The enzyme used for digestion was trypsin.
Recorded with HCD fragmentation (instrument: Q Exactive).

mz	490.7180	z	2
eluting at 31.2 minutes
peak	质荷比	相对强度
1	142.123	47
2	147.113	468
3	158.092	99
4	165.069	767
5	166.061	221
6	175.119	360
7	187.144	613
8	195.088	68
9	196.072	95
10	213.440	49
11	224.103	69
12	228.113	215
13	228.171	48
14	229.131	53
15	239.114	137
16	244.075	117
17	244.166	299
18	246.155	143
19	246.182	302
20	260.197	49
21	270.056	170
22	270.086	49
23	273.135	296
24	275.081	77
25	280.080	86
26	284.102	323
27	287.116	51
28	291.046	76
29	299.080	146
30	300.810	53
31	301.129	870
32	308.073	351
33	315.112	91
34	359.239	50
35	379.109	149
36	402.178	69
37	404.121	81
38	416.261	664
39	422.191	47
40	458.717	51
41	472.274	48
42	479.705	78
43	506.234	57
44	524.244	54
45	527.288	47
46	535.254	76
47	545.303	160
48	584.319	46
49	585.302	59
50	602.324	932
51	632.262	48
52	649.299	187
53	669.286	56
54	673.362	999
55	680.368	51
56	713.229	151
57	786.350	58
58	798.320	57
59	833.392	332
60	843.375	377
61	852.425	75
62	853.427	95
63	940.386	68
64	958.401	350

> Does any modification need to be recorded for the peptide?
The answer is yes: oxidation on M1 and carbamidomethylation on C2.

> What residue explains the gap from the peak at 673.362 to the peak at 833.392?
For a gap of 160.030, the match is cysteine (C) with carbamidomethylation, with residue mass 160.031.

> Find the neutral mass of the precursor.
The expression (m/z − 1.00728) × 2 evaluates to 979.421 Da.

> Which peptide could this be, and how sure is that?
M(+15.99)C(+57.02)AGEGLAR
Conf.: 99%

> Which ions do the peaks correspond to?
y1-NH3 158.09, y1 175.12, y2-NH3 229.13, b2-CH4SO 244.08, y2 246.16, a2 280.08, b2 308.07, b3-CH4SO 315.11, y3 359.24, b3 379.11, y4 416.26, precursor-CH4SO++ 458.72, y5-H2O 527.29, y5 545.30, y6-H2O 584.32, y6-NH3 585.30, y6 602.32, y7 673.36, y8 833.39

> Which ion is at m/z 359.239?
The peak at m/z 359.239 is assigned to y3, which represents the last 3 residues (LAR), charge 1+.

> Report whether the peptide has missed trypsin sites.
None present.

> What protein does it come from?
Cytochrome P450 2C6 (Cyp2c6, P05178), residues 434 to 442 (not unique: other genes encoding it, 4).

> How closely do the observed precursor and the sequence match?
The m/z should be 490.7180 in theory, so the error is -0.1 ppm.